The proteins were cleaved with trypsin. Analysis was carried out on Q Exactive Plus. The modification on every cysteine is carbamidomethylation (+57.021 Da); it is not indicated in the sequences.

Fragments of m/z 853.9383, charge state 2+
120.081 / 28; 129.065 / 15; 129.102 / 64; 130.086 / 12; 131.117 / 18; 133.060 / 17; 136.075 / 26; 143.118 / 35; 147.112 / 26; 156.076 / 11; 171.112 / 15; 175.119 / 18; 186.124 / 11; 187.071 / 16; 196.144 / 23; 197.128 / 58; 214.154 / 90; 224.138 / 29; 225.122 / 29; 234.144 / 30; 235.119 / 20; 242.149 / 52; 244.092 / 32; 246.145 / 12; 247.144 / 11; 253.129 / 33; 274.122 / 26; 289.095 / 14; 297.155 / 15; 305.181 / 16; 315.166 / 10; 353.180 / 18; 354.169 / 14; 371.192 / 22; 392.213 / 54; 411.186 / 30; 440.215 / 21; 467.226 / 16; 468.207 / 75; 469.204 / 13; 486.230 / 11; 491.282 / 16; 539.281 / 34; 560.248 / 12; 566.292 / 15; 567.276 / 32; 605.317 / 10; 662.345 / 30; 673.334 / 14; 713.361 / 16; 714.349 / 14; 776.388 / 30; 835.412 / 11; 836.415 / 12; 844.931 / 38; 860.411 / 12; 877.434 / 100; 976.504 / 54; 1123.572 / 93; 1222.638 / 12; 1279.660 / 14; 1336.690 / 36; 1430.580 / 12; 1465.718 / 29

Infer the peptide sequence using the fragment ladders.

The precursor, m/z 853.9383 with charge state 2+, has neutral mass 1705.862 Da.

Reading the y ions from the C-terminus, with water plus a proton (19.018) as the start:
y1 147.112: +128.094 = K
y2 234.144: +87.032 = S
y3 305.181: +71.037 = A
y4 392.213: +87.032 = S
y5 491.282: +99.069 = V
y7 662.345: +171.063 = a gap that fits G + N (order open)
y8 776.388: +114.043 = N
y9 877.434: +101.046 = T
y10 976.504: +99.070 = V
y11 1123.572: +147.068 = F
y12 1222.638: +99.066 = V
y13 1279.660: +57.022 = G
y14 1336.690: +57.030 = G
y15 1465.718: +129.028 = E
MH+ - last y ion: 241.15 = a gap that fits L/I + Q (order open)

We read the b series from the N-terminus, starting from a proton (1.007):
b2 242.149: +241.142 = a gap that fits L/I + Q (order open)
b3 371.192: +129.043 = E

These singly charged ions give only part of the sequence: <241.142>EGGVFVTN<171.063>VSASK.

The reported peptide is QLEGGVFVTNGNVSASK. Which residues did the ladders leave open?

241.142: QL, 241.143 by calculation
171.063: GN, 171.064 by calculation
Whole peptide: calculated 1705.864 Da, measured 1705.862.

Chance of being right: 0.99
Peaks accounted for: 877.434 y9, 1123.572 y11, 214.154 a2, 468.207 b5-NH3, 129.102 y1-H2O, 392.213 y4, 976.504 y10, 242.149 b2, 844.931 parent-H2O^2, 1336.690 y14, 244.092 int. EGG, 567.276 b6-NH3, 234.144 y2, 776.388 y8, 411.186 b4-NH3, 662.345 y7, 224.138 b2-H2O, 225.122 b2-NH3, 1465.718 y15, 120.081 Imm-F, 147.112 y1, 371.192 b3, 353.180 b3-H2O, 713.361 b7-H2O, 187.071 int. EG, 491.282 y5, 305.181 y3, 467.226 b5-H2O, 566.292 b6-H2O, 297.155 int. VTN-H2O, 354.169 b3-NH3, 1279.660 y13, 714.349 b7-NH3, 860.411 y9-NH3, 1222.638 y12, 130.086 y1-NH3, 247.144 int. VF, 315.166 int. VTN